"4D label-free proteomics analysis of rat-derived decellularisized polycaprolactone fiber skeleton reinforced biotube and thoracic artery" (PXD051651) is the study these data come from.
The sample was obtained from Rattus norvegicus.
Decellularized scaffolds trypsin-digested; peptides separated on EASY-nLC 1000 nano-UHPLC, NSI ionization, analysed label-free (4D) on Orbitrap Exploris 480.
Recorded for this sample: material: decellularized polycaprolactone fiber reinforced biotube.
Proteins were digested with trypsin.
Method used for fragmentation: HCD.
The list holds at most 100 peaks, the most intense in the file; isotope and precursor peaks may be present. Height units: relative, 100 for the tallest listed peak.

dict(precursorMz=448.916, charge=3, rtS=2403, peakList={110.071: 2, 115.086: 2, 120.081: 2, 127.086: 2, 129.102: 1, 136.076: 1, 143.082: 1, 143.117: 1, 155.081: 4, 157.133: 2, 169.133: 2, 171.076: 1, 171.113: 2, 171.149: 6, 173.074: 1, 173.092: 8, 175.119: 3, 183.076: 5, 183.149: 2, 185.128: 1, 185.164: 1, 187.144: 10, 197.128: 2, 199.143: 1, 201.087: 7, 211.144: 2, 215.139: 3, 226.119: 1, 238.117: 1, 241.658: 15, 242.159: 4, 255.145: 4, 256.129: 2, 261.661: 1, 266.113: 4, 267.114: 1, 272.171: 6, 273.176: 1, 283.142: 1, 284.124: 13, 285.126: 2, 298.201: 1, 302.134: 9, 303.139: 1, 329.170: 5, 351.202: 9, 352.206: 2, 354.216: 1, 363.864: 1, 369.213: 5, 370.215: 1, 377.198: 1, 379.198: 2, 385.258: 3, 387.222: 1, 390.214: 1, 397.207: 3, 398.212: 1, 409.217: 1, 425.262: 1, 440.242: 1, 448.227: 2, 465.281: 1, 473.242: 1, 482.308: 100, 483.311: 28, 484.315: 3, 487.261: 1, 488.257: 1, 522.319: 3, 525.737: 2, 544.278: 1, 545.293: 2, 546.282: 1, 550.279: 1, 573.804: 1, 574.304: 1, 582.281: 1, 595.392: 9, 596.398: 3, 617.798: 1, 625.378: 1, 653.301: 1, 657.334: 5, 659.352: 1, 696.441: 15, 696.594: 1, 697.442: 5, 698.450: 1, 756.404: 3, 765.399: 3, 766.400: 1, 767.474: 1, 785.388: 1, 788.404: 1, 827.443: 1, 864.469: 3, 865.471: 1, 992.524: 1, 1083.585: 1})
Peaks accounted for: 175.119 -> y1 +R, 425.262 -> y3 +HI, 522.319 -> y4 +P, 261.661 -> y4++, 765.399 -> y6 +NE, 864.469 -> y7 +V, 992.524 -> y8 +Q, 545.293 -> y9++ +P, 363.864 -> y9+++, 573.804 -> y10++ +G, 199.143 -> b2 +VV, 488.257 -> y8-NH3++, 171.149 -> a2, 110.071 -> imm. H, 574.304 -> y10++ M+1, 766.400 -> y6 M+1, 865.471 -> y7 M+1
Potential peptides:
#1 VVGPQVNEPHIR (confidence 90%)
Chemical formula: C59H97N19O17
Share of listed intensity explained: 8%
Cleavages seen: 8 of 11
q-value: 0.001
Termini: one end was not made by the enzyme